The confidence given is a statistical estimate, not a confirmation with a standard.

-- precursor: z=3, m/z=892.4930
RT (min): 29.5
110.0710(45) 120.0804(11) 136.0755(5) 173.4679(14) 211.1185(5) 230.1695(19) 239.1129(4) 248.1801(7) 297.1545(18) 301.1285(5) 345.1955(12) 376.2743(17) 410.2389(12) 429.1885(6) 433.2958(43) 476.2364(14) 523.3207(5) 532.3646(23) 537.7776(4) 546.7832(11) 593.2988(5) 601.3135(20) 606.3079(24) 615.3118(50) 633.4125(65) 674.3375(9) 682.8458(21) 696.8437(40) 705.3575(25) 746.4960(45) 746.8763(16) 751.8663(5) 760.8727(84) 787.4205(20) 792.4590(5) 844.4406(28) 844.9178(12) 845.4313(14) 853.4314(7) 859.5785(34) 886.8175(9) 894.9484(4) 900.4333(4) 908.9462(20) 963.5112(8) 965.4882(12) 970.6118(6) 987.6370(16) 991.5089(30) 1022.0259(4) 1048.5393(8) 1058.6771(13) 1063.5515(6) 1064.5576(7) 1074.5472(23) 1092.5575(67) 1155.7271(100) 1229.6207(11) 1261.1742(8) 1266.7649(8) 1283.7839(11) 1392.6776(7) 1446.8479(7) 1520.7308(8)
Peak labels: Imm-H = 110.0710, Imm-F = 120.0804, Imm-Y = 136.0755, int TH-CO = 211.1185, cleaved tag = 230.1695, int TH = 239.1129, int QPA = 297.1545, int HY = 301.1285, b(1) = 345.1955, y(1) = 376.2743, int PAQL = 410.2389, int HYQ = 429.1885, y(2) = 433.2958, b(2) = 476.2364, int PAQLI = 523.3207, y(3) = 532.3646, b(9)-H2O 2+ = 606.3079, b(9) 2+ = 615.3118, y(4) = 633.4125, b(4) = 674.3375, b(10) 2+ = 696.8437, y(5) = 746.4960, b(11)-H2O 2+ = 751.8663, b(11) 2+ = 760.8727, b(5) = 787.4205, y(12) 2+ = 792.4590, b(6) = 844.4406, b(13) 2+ = 844.9178, y(6) = 859.5785, parent-NH3 3+ = 886.8175, b(14)-NH3 2+ = 900.4333, b(14) 2+ = 908.9462, a(7) = 963.5112, b(15) 2+ = 965.4882, y(7)-NH3 = 970.6118, y(7) = 987.6370, b(7) = 991.5089, b(16) 2+ = 1022.0259, y(8) = 1058.6771, b(17)-H2O 2+ = 1063.5515, a(8) = 1064.5576, b(8)-H2O = 1074.5472, b(8) = 1092.5575, y(9) = 1155.7271, b(9) = 1229.6207, y(10)-NH3 = 1266.7649, y(10) = 1283.7839, b(10) = 1392.6776, y(11) = 1446.8479, b(11) = 1520.7308
Candidates: {"(tmt)-DMPTLGFTHYQPAQLITVGK(tmt)": 0.99}
PTMs: a TMT 6/10/11-plex tag on the N-terminus and a TMT 6/10/11-plex tag on K20 | Calculated mass: 2674.4558 Da | Mass error: +0.5 ppm | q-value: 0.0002 | Protein's organism: Chaetomium thermophilum | Precursor neutral mass: 2674.457 Da | Residues whose order the peaks leave open: P3-T4

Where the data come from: The specimen is from Thermochaetoides thermophila. Sample details: strain: CGMCC 3.17990; material: mycelium; medium: CCM medium; time: 3 days growth; temperature: 30, 50 and 55 °C mixed in one TMT set; fraction: 3. Digestion was done with trypsin. The fragmentation method was HCD, and the measurements were made on Q Exactive Plus.